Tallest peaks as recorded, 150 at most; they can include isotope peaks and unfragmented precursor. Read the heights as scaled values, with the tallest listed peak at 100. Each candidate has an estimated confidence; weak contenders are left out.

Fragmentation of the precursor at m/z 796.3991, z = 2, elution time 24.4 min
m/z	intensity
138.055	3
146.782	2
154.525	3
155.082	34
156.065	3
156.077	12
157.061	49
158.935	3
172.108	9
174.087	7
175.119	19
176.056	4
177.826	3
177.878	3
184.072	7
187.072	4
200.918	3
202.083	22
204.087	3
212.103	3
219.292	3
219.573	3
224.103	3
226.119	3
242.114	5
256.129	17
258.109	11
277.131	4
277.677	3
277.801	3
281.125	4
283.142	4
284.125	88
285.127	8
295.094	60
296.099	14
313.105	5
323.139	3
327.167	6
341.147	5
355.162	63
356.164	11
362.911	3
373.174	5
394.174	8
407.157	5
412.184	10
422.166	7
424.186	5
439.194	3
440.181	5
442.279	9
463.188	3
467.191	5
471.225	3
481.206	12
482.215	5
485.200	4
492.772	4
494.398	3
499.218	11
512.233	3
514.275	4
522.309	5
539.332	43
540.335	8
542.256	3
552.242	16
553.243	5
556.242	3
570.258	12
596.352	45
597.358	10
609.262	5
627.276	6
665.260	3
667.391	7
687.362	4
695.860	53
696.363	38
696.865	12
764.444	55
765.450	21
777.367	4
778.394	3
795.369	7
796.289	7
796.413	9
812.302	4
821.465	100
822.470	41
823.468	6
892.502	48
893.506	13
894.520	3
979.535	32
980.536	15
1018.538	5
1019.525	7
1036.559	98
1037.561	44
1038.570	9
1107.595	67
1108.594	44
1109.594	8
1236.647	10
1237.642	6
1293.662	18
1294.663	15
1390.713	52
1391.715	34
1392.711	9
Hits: {"(cam)-GSPGEAGSAGPAGPPGLR": "70%"}
Matched peaks: 175.119: y1 | 442.279: y4 | 539.332: y5 | 596.352: y6 | 667.391: y7 | 764.444: y8 | 821.465: y9 | 892.502: y10 | 979.535: y11 | 1036.559: y12 | 1107.595: y13 | 1236.647: y14 | 1293.662: y15 | 1390.713: y16 | 695.860: y16++ | 202.083: b2 | 485.200: b5 | 556.242: b6 | 522.309: y5-NH3 | 1018.538: y12-H2O | 1019.525: y12-NH3 | 184.072: b2-H2O | 281.125: b3-H2O | 467.191: b5-H2O | 174.087: a2 | 155.082: PG internal | 187.072: GE internal | 224.103: SPG-H2O internal | 226.119: AGP internal | 242.114: SPG internal | 258.109: GEA internal | 283.142: GPAG internal | 284.125: PGE internal | 355.162: PGEA internal | 412.184: PGEAG internal | 499.218: PGEAGS internal | 285.127: PGE internal isotope | 356.164: PGEA internal isotope | 540.335: y5 isotope | 597.358: y6 isotope | 696.363: y16++ isotope | 696.865: y16++ 2nd isotope | 765.450: y8 isotope | 822.470: y9 isotope | 823.468: y9 2nd isotope | 893.506: y10 isotope | 980.536: y11 isotope | 1037.561: y12 isotope | 1038.570: y12 2nd isotope | 1108.594: y13 isotope | 1109.594: y13 2nd isotope | 1237.642: y14 isotope | 1294.663: y15 isotope | 1391.715: y16 isotope | 1392.711: y16 2nd isotope

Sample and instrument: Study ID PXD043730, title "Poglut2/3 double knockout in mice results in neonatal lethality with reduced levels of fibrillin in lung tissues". The specimen is from Mus musculus. Digestion of the proteins employed trypsin. Instrument = Q Exactive; fragmentation = HCD.